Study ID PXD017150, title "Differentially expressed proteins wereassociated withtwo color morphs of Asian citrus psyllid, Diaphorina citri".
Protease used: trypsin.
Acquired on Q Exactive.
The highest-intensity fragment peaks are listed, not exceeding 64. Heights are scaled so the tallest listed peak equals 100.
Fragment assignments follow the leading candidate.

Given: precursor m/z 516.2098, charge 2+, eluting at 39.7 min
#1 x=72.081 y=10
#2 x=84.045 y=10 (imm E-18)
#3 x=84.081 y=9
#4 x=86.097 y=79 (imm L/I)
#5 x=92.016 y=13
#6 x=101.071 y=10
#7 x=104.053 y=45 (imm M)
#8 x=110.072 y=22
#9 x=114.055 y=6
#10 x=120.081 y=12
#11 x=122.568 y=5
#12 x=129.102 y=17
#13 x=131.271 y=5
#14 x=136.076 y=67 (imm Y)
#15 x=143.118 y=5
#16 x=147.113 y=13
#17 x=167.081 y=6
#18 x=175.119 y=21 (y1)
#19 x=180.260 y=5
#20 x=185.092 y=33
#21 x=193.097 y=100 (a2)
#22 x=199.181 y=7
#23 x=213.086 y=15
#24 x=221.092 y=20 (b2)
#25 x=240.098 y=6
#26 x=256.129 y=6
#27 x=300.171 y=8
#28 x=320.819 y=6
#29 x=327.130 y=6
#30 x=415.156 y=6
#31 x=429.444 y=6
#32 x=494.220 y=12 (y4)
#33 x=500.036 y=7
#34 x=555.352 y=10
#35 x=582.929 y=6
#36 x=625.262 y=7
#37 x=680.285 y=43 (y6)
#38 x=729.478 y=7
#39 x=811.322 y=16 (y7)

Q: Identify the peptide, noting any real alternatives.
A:
- GYMGEC[Methylthio]GLR: very high